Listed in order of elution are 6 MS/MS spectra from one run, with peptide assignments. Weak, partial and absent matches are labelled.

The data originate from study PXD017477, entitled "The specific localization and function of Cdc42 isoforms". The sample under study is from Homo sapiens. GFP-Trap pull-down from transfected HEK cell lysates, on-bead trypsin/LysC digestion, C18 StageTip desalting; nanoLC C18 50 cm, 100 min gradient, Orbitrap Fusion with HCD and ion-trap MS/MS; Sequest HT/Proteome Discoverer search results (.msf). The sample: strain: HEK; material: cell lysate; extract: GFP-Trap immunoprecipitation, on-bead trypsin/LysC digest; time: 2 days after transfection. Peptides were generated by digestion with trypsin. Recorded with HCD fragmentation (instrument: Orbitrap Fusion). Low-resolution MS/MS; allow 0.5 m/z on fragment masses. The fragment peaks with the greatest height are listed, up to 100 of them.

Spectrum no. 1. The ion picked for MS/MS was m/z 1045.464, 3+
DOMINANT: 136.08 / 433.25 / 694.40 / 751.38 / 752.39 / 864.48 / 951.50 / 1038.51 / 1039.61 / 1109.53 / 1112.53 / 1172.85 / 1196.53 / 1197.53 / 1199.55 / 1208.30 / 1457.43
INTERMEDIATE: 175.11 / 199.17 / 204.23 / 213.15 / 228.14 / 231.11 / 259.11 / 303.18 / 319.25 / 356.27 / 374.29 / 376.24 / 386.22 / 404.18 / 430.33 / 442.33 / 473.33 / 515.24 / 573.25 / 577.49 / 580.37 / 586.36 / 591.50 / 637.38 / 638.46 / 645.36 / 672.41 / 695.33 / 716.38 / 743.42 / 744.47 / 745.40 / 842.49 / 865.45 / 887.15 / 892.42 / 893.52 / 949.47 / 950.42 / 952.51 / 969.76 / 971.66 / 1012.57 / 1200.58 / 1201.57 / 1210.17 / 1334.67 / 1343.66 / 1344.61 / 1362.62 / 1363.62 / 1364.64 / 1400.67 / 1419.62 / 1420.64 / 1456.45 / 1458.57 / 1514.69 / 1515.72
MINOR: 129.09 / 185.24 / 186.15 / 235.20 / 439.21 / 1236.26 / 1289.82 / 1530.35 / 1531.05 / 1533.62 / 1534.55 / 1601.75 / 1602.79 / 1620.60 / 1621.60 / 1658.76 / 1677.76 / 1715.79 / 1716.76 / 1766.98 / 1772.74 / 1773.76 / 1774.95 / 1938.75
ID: VCGR[+14.0157]GGGGSFGYSYGGGSGGGFSASSLGGGFGGGSR
Confidence: 0.35
Matched peaks:
136.08 → immonium Y
175.11 → y1
376.24 → y4
430.33 → b4
433.25 → y5
580.37 → y6
637.38 → y7
638.46 → y7 13C
672.41 → y15(2+)
694.40 → y8
695.33 → y8 13C
745.40 → b9
751.38 → y9
752.39 → y9 13C
864.48 → y10
865.45 → y10 13C
887.15 → y22(2+)
892.42 → b10
949.47 → b11
950.42 → b11 13C
951.50 → y11
952.51 → y11 13C
1038.51 → y12
1039.61 → y12 13C
1109.53 → y13
1112.53 → b12
1196.53 → y14
1197.53 → y14 13C
1199.55 → b13
1200.58 → b13 13C
1334.67 → a14
1343.66 → y15
1362.62 → b14
1363.62 → b14 13C
1400.67 → y16
1419.62 → b15
1420.64 → b15 13C
1514.69 → y18
1533.62 → b17
1534.55 → b17 13C
1601.75 → y19
1602.79 → b18-H2O
1620.60 → b18
1621.60 → b18 13C
1658.76 → y20
1677.76 → b19
1715.79 → y21
1772.74 → y22
1773.76 → b21-H2O
1774.95 → b21-H2O 13C
1938.75 → b22

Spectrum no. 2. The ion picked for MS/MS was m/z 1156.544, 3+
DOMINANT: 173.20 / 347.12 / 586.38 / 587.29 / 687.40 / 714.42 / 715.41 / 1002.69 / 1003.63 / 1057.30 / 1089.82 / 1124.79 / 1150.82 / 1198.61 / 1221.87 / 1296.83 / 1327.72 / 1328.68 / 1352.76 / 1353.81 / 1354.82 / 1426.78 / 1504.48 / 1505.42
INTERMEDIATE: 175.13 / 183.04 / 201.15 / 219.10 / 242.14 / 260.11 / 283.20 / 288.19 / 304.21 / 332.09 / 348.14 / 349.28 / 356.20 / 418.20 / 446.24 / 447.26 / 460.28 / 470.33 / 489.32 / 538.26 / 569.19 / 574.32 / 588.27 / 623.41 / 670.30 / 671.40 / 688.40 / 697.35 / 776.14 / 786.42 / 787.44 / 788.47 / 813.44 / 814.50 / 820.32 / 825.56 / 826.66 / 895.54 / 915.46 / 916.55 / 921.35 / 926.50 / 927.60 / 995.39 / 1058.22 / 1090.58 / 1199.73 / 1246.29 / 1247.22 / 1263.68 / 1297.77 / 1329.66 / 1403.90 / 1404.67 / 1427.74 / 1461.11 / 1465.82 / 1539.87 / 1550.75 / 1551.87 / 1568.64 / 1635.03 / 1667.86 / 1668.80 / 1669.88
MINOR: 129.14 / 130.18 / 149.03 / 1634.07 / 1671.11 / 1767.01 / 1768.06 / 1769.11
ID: SIMQSN[+0.9840]TLTKDEDVQRDLEHSLQMEAYER
Confidence: 0.50
Other possibilities: SIMQSNTLTKDEDVQ[+0.9840]RDLEHSLQMEAYER, probability 0.20; SIMQSNTLTKDEDVQRDLEHSLQMEAYER isolated at M+1, probability 0.10
Matched peaks, taking the likeliest candidate:
173.20 → a2
175.13 → y1
183.04 → b2-H2O
201.15 → b2
304.21 → y2
332.09 → b3
460.28 → b4
489.32 → b9(2+)
538.26 → y4
915.46 → b16-H2O(2+)
926.50 → y7
927.60 → y7 13C
1002.69 → y16(2+)
1089.82 → y27(3+)
1124.79 → y18(2+)
1150.82 → prec-H2O(3+)
1246.29 → y20(2+)
1263.68 → y10
1296.83 → y21(2+)
1403.90 → y23(2+)
1461.11 → y24(2+)
1465.82 → b25(2+)
1568.64 → y26(2+)
1634.07 → y27(2+)

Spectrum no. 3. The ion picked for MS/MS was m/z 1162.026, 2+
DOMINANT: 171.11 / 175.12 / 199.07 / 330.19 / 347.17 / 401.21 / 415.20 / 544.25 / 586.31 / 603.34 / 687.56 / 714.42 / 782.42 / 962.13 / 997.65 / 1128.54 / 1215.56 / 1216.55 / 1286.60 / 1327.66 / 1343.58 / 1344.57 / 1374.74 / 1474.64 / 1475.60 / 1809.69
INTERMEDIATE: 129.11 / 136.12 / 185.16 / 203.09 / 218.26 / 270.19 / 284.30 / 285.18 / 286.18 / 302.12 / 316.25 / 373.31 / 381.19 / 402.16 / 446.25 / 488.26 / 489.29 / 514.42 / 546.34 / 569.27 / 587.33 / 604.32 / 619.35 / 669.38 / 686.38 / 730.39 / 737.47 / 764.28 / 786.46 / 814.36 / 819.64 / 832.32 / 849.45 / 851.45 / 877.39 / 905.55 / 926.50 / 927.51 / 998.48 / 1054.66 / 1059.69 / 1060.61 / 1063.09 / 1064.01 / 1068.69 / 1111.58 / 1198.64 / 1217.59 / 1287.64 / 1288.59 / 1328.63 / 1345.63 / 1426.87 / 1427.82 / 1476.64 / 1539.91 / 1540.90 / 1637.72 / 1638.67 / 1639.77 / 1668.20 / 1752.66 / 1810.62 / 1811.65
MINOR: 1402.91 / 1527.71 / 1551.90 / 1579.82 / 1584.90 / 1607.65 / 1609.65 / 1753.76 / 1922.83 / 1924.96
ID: unknown

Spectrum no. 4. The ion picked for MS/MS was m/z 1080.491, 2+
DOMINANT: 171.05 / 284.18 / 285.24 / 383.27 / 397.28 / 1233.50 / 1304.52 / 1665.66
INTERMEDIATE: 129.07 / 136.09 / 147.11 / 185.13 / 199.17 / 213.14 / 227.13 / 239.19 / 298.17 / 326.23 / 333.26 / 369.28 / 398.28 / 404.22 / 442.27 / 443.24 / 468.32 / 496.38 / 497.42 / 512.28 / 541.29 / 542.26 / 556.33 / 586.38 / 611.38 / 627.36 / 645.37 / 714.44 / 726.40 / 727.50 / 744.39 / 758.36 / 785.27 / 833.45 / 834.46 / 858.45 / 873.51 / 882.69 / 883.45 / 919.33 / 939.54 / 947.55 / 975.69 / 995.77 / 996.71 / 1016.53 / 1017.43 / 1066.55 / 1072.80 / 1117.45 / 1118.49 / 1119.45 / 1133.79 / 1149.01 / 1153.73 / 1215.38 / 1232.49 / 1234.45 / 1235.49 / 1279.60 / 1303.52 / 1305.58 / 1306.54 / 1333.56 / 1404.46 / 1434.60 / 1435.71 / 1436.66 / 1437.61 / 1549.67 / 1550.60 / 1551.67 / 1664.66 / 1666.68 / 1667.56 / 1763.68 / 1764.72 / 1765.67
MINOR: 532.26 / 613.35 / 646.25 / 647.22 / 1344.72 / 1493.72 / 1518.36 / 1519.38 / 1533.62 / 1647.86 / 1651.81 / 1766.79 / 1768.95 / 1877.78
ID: not identified

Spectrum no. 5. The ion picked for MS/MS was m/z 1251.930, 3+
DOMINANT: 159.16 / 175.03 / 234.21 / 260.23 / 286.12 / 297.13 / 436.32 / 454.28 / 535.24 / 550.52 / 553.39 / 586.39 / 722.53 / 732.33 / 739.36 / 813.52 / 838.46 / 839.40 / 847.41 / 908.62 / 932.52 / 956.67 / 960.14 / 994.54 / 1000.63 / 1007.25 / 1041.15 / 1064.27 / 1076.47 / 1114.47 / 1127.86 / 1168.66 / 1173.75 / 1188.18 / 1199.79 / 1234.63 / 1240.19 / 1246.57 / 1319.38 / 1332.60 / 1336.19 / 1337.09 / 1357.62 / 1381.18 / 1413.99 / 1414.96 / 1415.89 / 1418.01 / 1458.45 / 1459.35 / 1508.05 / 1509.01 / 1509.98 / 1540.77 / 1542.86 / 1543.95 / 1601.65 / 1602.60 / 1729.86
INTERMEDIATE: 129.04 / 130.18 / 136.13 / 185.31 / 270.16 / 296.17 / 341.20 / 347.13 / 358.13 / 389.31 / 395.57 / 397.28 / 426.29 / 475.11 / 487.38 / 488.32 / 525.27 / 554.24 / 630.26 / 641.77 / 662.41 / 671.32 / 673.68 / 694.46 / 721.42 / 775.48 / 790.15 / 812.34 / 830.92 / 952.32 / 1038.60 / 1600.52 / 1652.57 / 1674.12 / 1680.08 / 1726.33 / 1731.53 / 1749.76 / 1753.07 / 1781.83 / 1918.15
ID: GTHTGVWVGVSGSETSEALSRDPETLVGYSMVGCQR isolated at M+1
Confidence: 0.90
Matched peaks:
136.13 → immonium Y
175.03 → y1
296.17 → b3
389.31 → y3-NH3
397.28 → b4
426.29 → a5
436.32 → b5-H2O
454.28 → b5
525.27 → a6
550.52 → y10(2+)
553.39 → b6
554.24 → b6 13C
671.32 → y18(3+)
721.42 → b7-H2O
739.36 → b7
838.46 → b8
839.40 → b8 13C
994.54 → b10
1000.63 → y9
1337.09 → y25(2+)
1458.45 → y28(2+)
1508.05 → y29(2+)
1542.86 → b16

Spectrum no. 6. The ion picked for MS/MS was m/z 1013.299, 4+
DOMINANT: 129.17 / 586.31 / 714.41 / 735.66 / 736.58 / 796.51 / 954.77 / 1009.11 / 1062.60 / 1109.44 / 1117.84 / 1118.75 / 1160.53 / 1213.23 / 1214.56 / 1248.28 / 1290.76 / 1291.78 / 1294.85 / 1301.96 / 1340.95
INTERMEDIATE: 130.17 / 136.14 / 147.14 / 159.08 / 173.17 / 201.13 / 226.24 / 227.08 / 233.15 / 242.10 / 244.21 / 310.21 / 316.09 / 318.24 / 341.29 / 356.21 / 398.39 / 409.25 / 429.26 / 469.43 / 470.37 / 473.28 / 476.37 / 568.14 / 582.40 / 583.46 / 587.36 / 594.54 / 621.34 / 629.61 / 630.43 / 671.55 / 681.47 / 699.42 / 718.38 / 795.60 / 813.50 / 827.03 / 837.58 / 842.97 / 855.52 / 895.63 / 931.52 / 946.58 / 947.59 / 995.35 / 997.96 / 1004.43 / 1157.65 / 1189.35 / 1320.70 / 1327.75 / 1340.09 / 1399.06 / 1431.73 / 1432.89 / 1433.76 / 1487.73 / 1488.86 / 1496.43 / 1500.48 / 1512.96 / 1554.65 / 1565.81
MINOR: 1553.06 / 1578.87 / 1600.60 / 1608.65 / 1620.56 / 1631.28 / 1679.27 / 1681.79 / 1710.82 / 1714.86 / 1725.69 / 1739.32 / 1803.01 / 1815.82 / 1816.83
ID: KDGNASGTTLLEALDCILPPTRPTDKPLRLPLQDVYK isolated at M+1
Confidence: 0.75
Other possibilities: KDGN[+0.9840]ASGTTLLEALDCILPPTRPTDKPLRLPLQDVYK, probability 0.10
The extra dalton could be deamidation or an isotope peak.
Matched peaks, taking the likeliest candidate:
129.17 → y1-H2O
136.14 → immonium Y
147.14 → y1
227.08 → b2-NH3
244.21 → b2
310.21 → y2
409.25 → y3
473.28 → b10(2+)
594.54 → b12(2+)
630.43 → b7
671.55 → y11(2+)
714.41 → b8-NH3
735.66 → y12(2+)
795.60 → b16(2+)
931.52 → y24(3+)
1117.84 → y19(2+)
1214.56 → b34(3+)
1290.76 → b25(2+)
1301.96 → b36(3+)
1340.09 → y23(2+)
1431.73 → y25(2+)
1496.43 → y26(2+)
1553.06 → y27(2+)
1600.60 → y28-H2O(2+)
1710.82 → y30(2+)
1739.32 → y31(2+)
1815.82 → b18
1816.83 → b18 13C